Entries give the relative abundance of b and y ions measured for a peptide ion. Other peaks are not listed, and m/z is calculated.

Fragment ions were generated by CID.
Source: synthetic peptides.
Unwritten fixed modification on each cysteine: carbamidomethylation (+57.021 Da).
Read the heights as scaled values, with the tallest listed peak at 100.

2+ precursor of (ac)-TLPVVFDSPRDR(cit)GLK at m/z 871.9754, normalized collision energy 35
260.197 (1)[y2] 317.218 (77)[y3] 354.202 (19)[b3] 453.271 (17)[b4] 465.262 (12)[y8^2] 474.303 (10)[y4] 552.339 (32)[b5] 577.814 (4)[b10^2]
635.327 (5)[b11^2] 645.844 (42)[y11^2] 695.378 (3)[y12^2] 699.408 (25)[b6] 713.870 (18)[b12^2] 742.381 (9)[b13^2] 743.904 (100)[y13^2] 745.432 (13)[y6]
798.923 (26)[b14^2] 800.446 (29)[y14^2] 814.435 (19)[b7] 842.484 (49)[y7] 901.467 (5)[b8] 929.516 (80)[y8] 1044.543 (17)[y9] 1154.620 (5)[b10]
1191.612 (16)[y10] 1269.647 (58)[b11] 1290.680 (9)[y11] 1389.749 (6)[y12] 1426.733 (4)[b12] 1483.754 (1)[b13] 1486.801 (13)[y13] 1596.838 (15)[b14]

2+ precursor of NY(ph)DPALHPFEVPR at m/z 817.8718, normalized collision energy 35
272.172 (8)[y2] 358.080 (6)[b2] 371.240 (11)[y3] 372.706 (2)[y6^2] 441.235 (8)[y7^2] 446.173 (2)[b7^2] 473.107 (22)[b3] 497.777 (2)[y8^2]
500.283 (5)[y4] 533.296 (4)[y9^2] 568.234 (1)[b9^2] 570.160 (27)[b4] 581.822 (82)[y10^2] 632.755 (2)[b10^2] 639.336 (14)[y11^2] 641.197 (15)[b5]
647.351 (5)[y5] 682.290 (3)[b11^2] 744.404 (100)[y6] 754.281 (30)[b6] 760.850 (15)[y12^2] 881.463 (61)[y7] 891.340 (52)[b7] 988.392 (2)[b8]
994.547 (17)[y8] 1065.584 (3)[y9] 1135.461 (4)[b9] 1162.637 (45)[y10] 1264.503 (10)[b10] 1277.664 (7)[y11] 1363.572 (20)[b11] 1460.625 (2)[b12]

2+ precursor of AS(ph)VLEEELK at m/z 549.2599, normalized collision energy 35
239.043 (14)[b2] 260.197 (32)[y2] 338.111 (10)[b3] 380.708 (3)[y6^2] 389.239 (18)[y3] 430.242 (20)[y7^2] 451.195 (31)[b4] 513.741 (5)[y8^2]
518.282 (70)[y4] 580.238 (20)[b5] 647.325 (100)[y5] 709.280 (4)[b6] 760.409 (91)[y6] 838.323 (9)[b7] 859.477 (29)[y7] 951.407 (5)[b8]
1026.475 (2)[y8]

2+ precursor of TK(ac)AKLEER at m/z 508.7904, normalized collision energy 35
175.119 (5)[y1] 272.160 (45)[b2] 304.162 (6)[y2] 343.198 (6)[b3] 357.213 (2)[b6^2] 373.214 (75)[y6^2] 421.735 (2)[b7^2] 433.204 (3)[y3]
458.267 (5)[y7^2] 471.293 (2)[b4] 546.288 (7)[y4] 584.377 (1)[b5] 674.383 (8)[y5] 713.419 (4)[b6] 745.420 (100)[y6] 842.462 (7)[b7]